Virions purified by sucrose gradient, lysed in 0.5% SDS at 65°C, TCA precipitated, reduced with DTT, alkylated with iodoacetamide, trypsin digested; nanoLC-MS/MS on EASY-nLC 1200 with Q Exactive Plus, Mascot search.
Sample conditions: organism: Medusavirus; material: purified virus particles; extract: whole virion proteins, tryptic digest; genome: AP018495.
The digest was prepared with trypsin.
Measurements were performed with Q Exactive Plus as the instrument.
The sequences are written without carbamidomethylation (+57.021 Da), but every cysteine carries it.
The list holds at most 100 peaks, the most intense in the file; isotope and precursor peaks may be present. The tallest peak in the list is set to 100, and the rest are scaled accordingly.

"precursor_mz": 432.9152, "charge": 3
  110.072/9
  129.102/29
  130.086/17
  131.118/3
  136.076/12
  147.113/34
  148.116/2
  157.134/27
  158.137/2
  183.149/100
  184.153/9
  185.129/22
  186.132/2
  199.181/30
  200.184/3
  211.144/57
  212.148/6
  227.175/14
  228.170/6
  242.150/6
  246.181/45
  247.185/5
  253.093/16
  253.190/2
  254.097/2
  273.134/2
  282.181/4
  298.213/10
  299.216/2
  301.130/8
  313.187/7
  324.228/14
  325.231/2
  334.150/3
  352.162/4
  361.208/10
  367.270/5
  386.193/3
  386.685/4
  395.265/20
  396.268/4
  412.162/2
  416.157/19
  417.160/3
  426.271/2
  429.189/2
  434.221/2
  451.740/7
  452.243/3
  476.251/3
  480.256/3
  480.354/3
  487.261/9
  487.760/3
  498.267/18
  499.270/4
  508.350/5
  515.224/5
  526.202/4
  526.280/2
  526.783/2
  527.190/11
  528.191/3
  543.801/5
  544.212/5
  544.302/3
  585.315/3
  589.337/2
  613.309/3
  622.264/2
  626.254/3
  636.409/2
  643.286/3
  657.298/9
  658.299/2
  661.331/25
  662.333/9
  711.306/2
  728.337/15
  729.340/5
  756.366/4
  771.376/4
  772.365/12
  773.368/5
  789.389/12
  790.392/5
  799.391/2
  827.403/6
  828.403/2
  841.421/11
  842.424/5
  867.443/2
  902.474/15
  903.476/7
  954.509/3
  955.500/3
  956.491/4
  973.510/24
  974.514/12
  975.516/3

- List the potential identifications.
    PLIALQYHDVK [99%]

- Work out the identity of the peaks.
  110.072	imm. H
129.102	y1-H2O+
130.086	y1-NH3+
136.076	imm. Y
147.113	y1+
148.116	y1+ isotope
157.134	int. IA-CO
158.137	int. IA-CO isotope
183.149	a2+
184.153	a2+ isotope
185.129	int. IA
186.132	int. IA isotope
199.181	int. LI-CO
200.184	int. LI-CO isotope
211.144	b2+
212.148	b2+ isotope
227.175	int. LI
228.170	y2-H2O+
242.150	int. LQ
246.181	y2+
247.185	y2+ isotope
253.093	int. HD
254.097	int. HD isotope
273.134	int. YH-CO
298.213	int. LIA
299.216	int. LIA isotope
301.130	int. YH
313.187	int. ALQ
324.228	b3+
325.231	b3+ isotope
352.162	int. HDV
361.208	y3+
367.270	a4+
386.193	y6-H2O++
386.685	y6-NH3++
395.265	b4+
396.268	b4+ isotope
416.157	int. YHD
417.160	int. YHD isotope
426.271	int. IALQ
429.189	int. QYH
451.740	y7++
452.243	y7++ isotope
476.251	int. ALQY
480.256	y4-H2O+
480.354	a5+
487.261	y8++
487.760	y8++ isotope
498.267	y4+
499.270	y4+ isotope
508.350	b5+
515.224	int. YHDV
526.280	b9++
526.783	b9++ isotope
543.801	y9++
544.212	int. QYHD
544.302	y9++ isotope
636.409	b6+
661.331	y5+
662.333	y5+ isotope
771.376	y6-H2O+
772.365	y6-NH3+
773.368	y6-NH3+ isotope
789.389	y6+
790.392	y6+ isotope
902.474	y7+
903.476	y7+ isotope
955.500	y8-H2O+
956.491	y8-NH3+
973.510	y8+
974.514	y8+ isotope
975.516	y8+ 2nd isotope

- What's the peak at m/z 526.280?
  Peak m/z 526.280 -> b9++: the first 9 residues (PLIALQYHD), charge 2+.

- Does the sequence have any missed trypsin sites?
  There are none.

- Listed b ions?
  b2, b3, b4, b5, b6 and b9.